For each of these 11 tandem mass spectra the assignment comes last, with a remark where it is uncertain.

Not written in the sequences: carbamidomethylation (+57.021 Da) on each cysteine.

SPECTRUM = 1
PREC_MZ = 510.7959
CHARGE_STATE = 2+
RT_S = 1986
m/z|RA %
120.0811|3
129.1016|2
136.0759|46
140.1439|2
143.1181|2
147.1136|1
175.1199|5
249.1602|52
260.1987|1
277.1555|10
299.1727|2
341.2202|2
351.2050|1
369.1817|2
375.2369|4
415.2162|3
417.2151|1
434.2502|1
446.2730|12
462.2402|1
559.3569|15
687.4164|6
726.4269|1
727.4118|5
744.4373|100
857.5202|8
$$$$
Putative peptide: YIGQLASLR, probability 0.99
PTMs: none | Bonds covered: 7 of 8 | Order not fixed by the main ion series: S7-L8
Fragment matches: 175.1199 -> y1; 375.2369 -> y3; 446.2730 -> y4; 559.3569 -> y5; 687.4164 -> y6; 744.4373 -> y7; 857.5202 -> y8; 277.1555 -> b2; 462.2402 -> b4; 726.4269 -> y7-H2O; 727.4118 -> y7-NH3; 249.1602 -> a2; 299.1727 -> internal IGQ; 136.0759 -> immonium Y

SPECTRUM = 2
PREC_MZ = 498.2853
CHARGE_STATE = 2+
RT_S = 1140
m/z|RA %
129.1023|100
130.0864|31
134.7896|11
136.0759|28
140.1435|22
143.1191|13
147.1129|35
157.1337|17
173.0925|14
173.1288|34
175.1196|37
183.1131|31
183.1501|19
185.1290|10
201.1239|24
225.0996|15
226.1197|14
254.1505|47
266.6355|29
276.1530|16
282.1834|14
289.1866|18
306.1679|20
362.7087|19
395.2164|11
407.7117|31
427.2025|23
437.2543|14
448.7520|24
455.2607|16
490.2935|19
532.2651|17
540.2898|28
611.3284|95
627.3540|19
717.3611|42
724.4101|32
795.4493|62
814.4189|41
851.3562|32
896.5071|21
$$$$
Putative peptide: VTAIAIHDR, probability 0.99
PTMs: none | Bonds covered: 7 of 8 | Order not fixed by the main ion series: H7-D8
Fragment matches: 175.1196 -> y1; 427.2025 -> y3; 540.2898 -> y4; 611.3284 -> y5; 306.1679 -> y5++; 724.4101 -> y6; 362.7087 -> y6++; 795.4493 -> y7; 448.7520 -> y8++; 201.1239 -> b2; 183.1131 -> b2-H2O; 254.1505 -> b3-H2O; 173.1288 -> a2; 157.1337 -> internal AI-CO; 173.0925 -> internal TA; 185.1290 -> internal AI

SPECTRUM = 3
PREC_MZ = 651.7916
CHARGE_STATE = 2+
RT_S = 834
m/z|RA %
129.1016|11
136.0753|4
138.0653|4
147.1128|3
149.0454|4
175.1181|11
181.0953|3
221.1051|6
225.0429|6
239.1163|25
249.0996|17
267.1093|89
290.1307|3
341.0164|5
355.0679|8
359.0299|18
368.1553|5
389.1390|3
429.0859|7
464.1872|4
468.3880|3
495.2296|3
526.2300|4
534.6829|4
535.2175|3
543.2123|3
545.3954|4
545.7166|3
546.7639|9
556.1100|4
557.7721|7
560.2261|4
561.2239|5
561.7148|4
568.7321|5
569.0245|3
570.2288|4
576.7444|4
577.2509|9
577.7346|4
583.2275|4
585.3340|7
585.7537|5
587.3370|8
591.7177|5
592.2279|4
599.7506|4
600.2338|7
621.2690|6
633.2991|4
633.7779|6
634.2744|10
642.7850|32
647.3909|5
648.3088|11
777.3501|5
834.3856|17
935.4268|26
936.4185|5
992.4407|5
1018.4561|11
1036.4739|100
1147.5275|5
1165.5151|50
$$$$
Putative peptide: HETTGEALCER, probability 0.99
PTMs: only the fixed ones | Bonds covered: 8 of 10 | Order not fixed by the main ion series: A7-L8, C9-E10
Fragment matches: 175.1181 -> y1; 464.1872 -> y3; 648.3088 -> y5; 777.3501 -> y6; 834.3856 -> y7; 935.4268 -> y8; 1036.4739 -> y9; 1165.5151 -> y10; 267.1093 -> b2; 368.1553 -> b3; 526.2300 -> b5; 1018.4561 -> y9-H2O; 1147.5275 -> y10-H2O; 249.0996 -> b2-H2O; 239.1163 -> a2; 642.7850 -> precursor-H2O++

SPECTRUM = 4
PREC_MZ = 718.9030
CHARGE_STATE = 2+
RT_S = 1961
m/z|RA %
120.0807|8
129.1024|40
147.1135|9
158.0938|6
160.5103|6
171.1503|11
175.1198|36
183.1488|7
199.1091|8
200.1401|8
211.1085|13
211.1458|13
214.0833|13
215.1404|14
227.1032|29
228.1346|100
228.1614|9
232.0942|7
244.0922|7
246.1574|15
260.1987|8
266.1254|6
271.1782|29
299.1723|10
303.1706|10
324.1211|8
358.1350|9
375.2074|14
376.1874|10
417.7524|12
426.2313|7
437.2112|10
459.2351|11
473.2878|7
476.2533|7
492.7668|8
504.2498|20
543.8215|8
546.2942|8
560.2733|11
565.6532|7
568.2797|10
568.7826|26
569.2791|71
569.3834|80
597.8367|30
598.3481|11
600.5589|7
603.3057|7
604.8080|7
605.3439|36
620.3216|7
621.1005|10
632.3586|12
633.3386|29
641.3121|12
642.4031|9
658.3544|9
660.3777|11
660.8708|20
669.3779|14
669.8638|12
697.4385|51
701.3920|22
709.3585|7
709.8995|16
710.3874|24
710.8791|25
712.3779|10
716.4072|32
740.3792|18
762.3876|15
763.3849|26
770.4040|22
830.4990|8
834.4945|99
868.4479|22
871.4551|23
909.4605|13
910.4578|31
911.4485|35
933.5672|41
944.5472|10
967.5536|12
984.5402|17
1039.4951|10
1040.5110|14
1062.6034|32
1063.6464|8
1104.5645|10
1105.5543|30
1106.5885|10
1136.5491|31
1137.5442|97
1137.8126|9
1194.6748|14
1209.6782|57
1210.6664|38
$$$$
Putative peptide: VQFEVHQPLIAR, probability 0.99
PTMs: none | Bonds covered: 9 of 11 | Order not fixed by the main ion series: P8-I10
Fragment matches: 175.1198 -> y1; 246.1574 -> y2; 569.3834 -> y5; 697.4385 -> y6; 834.4945 -> y7; 417.7524 -> y7++; 933.5672 -> y8; 1062.6034 -> y9; 1209.6782 -> y10; 605.3439 -> y10++; 669.3779 -> y11++; 228.1346 -> b2; 375.2074 -> b3; 504.2498 -> b4; 603.3057 -> b5; 740.3792 -> b6; 868.4479 -> b7; 158.0938 -> y1-NH3; 660.3777 -> y11-H2O++; 211.1085 -> b2-NH3; 200.1401 -> a2; 476.2533 -> a4; 712.3779 -> a6; 709.8995 -> precursor-H2O++; 710.3874 -> precursor-NH3++; 376.1874 -> internal FEV; 120.0807 -> immonium F

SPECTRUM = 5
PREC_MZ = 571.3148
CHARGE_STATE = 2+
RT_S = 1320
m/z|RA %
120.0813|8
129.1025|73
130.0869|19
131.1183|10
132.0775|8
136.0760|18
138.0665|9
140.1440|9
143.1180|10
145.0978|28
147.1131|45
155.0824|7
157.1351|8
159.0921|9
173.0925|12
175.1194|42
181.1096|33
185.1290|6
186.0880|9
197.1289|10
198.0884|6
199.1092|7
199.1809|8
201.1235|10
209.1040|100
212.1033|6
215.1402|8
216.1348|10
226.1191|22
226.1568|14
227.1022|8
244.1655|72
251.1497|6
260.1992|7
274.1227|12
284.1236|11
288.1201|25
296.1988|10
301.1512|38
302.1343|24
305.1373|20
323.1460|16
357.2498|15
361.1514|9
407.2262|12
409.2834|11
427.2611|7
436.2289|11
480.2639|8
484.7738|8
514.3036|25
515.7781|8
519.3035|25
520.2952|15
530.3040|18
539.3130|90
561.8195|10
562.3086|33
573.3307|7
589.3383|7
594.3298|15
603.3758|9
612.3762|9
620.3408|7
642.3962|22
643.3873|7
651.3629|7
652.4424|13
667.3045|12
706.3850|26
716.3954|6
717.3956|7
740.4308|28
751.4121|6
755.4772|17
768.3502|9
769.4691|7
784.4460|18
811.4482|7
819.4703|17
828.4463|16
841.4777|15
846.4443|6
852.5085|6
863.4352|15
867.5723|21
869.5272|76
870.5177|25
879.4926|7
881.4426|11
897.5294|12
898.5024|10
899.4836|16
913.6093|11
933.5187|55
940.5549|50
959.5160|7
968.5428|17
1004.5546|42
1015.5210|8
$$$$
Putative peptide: HANISVM(+15.99)VVR, probability 0.85; alternatively TADIHETIIK picked at isotope +1, probability 0.05
More than one peptide fits the precursor and some of the fragments.
PTMs: oxidation on M7 | Bonds covered: 6 of 9 | Order not fixed by the main ion series: S5-V6, M7-V9
Fragment matches, assuming the first: 175.1194 -> y1; 520.2952 -> y4; 706.3850 -> y6; 819.4703 -> y7; 933.5187 -> y8; 1004.5546 -> y9; 209.1040 -> b2; 323.1460 -> b3; 436.2289 -> b4; 642.3962 -> y6-CH4SO; 755.4772 -> y7-CH4SO; 940.5549 -> y9-CH4SO; 305.1373 -> b3-H2O; 181.1096 -> a2; 539.3130 -> precursor-CH4SO++; 562.3086 -> precursor-H2O++

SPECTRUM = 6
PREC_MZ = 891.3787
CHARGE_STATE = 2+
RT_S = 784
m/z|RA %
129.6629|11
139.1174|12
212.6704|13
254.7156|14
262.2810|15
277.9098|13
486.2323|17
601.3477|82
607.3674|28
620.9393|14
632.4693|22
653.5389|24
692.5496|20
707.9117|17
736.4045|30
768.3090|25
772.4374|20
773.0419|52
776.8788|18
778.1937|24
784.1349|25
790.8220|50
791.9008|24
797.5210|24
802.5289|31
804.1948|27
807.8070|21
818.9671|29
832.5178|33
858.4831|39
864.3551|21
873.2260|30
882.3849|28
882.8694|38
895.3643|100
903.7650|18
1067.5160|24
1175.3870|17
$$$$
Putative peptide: DSQCSHTDDEPHVVR, probability 0.60
Fragment matches: 607.3674 -> y5; 736.4045 -> y6; 1067.5160 -> y9; 1175.3870 -> b10; 882.3849 -> precursor-H2O++; 882.8694 -> precursor-NH3++

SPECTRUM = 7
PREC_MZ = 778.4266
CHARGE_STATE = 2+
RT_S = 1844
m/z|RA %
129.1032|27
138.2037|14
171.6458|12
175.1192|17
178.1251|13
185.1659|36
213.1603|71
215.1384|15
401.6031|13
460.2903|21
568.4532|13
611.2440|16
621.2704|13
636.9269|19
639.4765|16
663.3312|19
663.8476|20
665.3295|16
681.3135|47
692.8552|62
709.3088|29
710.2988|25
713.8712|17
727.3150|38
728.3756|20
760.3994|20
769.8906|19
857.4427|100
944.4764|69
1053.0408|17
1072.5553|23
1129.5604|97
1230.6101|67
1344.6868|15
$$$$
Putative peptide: VLLTGQSPNADLTAR, probability 0.99
PTMs: none | Bonds covered: 9 of 14 | Order not fixed by the main ion series: V1-L2, N9-D11, L12-A14
Fragment matches: 175.1192 -> y1; 460.2903 -> y4; 760.3994 -> y7; 857.4427 -> y8; 944.4764 -> y9; 1072.5553 -> y10; 1129.5604 -> y11; 1230.6101 -> y12; 213.1603 -> b2; 663.3312 -> y13-H2O++; 663.8476 -> y13-NH3++; 185.1659 -> a2; 215.1384 -> internal LT

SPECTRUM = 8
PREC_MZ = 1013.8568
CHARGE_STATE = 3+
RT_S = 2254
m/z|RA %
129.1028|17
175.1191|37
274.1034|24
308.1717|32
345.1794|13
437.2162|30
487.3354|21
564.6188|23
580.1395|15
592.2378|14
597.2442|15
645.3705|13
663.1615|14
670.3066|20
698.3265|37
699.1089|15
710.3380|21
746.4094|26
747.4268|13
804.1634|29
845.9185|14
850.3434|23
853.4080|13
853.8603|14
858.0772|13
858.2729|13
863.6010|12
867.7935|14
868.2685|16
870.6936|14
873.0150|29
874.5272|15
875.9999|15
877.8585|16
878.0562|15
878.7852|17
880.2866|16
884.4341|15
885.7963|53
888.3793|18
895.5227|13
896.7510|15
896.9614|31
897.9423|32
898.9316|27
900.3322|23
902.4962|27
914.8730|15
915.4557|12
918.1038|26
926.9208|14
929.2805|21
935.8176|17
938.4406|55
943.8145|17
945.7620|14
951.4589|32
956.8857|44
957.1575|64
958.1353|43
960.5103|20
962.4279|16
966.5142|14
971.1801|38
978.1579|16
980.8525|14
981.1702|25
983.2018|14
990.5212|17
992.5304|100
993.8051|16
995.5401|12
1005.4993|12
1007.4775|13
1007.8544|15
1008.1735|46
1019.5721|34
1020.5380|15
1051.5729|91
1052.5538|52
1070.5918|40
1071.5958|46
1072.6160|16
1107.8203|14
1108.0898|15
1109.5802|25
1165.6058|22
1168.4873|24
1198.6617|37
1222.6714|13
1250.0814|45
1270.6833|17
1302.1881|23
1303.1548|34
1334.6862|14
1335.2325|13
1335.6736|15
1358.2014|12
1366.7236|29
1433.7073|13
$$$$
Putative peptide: VAHECILDIRPLKEETGISEM(+15.99)DIAKR, probability 0.90
PTMs: oxidation on M21 | Bonds covered: 8 of 25 | Order not fixed by the main ion series: V1-A2, L7-D8, I9-D22, I23-K25
Fragment matches: 175.1191 -> y1; 487.3354 -> y4; 1051.5729 -> y18++; 1165.6058 -> y20++; 1302.1881 -> y22++; 1366.7236 -> y23++; 957.1575 -> y24+++; 308.1717 -> b3; 437.2162 -> b4; 597.2442 -> b5; 710.3380 -> b6; 938.4406 -> b8; 1019.5721 -> y18-CH4SO++; 1358.2014 -> y23-NH3++; 992.5304 -> precursor-CH4SO+++; 1007.8544 -> precursor-H2O+++; 1008.1735 -> precursor-NH3+++

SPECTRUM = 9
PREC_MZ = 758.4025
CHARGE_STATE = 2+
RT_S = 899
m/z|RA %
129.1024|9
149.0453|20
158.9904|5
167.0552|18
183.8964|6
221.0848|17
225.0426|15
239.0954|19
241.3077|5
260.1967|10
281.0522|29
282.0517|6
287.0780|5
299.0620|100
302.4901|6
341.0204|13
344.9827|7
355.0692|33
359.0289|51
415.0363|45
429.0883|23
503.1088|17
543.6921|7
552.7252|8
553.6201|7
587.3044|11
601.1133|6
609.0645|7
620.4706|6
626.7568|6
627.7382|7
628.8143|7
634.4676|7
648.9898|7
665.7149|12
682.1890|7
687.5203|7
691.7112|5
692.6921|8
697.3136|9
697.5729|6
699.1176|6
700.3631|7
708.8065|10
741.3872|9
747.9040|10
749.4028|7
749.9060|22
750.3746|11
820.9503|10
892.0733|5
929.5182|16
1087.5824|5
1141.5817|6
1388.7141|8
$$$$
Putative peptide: KGNEGTITKPDDLK, probability 0.90
PTMs: none | Bonds covered: 5 of 13 | Order not fixed by the main ion series: K1-E4, G5-I7, T8-K9, P10-D11, L13-K14
Fragment matches: 260.1967 -> y2; 587.3044 -> y5; 1087.5824 -> y10; 700.3631 -> b7; 929.5182 -> b9; 1141.5817 -> b11; 628.8143 -> b12++; 129.1024 -> y1-H2O; 749.4028 -> precursor-H2O++; 749.9060 -> precursor-NH3++

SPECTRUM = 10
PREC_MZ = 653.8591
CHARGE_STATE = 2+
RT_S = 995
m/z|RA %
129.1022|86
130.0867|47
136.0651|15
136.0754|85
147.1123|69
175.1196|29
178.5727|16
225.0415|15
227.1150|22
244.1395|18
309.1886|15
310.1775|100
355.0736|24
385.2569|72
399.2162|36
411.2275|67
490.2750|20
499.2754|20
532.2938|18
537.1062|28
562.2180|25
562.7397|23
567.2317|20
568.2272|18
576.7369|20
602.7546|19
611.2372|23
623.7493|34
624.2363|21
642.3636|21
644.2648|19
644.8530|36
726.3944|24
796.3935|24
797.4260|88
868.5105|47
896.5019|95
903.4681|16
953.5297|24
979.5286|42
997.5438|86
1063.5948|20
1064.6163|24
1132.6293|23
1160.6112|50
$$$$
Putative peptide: SRPQGTVAVTYK, probability 0.99
PTMs: none | Bonds covered: 6 of 11 | Order not fixed by the main ion series: S1-R2, P3-V7
Fragment matches: 147.1123 -> y1; 310.1775 -> y2; 411.2275 -> y3; 1063.5948 -> y10; 532.2938 -> y10++; 244.1395 -> b2; 726.3944 -> b7; 797.4260 -> b8; 399.2162 -> b8++; 896.5019 -> b9; 997.5438 -> b10; 499.2754 -> b10++; 1160.6112 -> b11; 129.1022 -> y1-H2O; 130.0867 -> y1-NH3; 227.1150 -> b2-NH3; 979.5286 -> b10-H2O; 490.2750 -> b10-H2O++; 644.8530 -> precursor-H2O++; 136.0754 -> immonium Y

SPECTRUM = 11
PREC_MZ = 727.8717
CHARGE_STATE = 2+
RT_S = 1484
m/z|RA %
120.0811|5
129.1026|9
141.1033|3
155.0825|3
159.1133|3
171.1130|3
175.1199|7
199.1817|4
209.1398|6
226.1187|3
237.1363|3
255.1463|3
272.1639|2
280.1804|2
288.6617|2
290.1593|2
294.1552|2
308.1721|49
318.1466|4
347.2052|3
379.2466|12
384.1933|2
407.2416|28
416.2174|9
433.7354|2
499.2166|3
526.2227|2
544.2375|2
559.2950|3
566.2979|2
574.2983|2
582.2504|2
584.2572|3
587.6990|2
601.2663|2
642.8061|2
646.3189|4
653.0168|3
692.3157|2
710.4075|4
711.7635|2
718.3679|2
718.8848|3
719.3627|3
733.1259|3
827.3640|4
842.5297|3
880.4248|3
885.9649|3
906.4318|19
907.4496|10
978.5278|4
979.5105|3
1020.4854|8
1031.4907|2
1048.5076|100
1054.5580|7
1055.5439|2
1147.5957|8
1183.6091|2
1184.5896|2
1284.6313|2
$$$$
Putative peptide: IGHVPAFGAEETAR, probability 0.99
PTMs: none | Bonds covered: 7 of 13 | Order not fixed by the main ion series: I1-G2, P5-A6, F7-E10, T12-A13
Fragment matches: 175.1199 -> y1; 347.2052 -> y3; 880.4248 -> y8; 1048.5076 -> y10; 1147.5957 -> y11; 574.2983 -> y11++; 1284.6313 -> y12; 171.1130 -> b2; 308.1721 -> b3; 407.2416 -> b4; 979.5105 -> b10; 1031.4907 -> y10-NH3; 290.1593 -> b3-H2O; 280.1804 -> a3; 379.2466 -> a4; 719.3627 -> precursor-NH3++; 209.1398 -> internal HV-CO; 237.1363 -> internal HV; 294.1552 -> internal GHV; 120.0811 -> immonium F

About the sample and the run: Digestion protease: trypsin. Measured on LTQ Orbitrap Elite (HCD).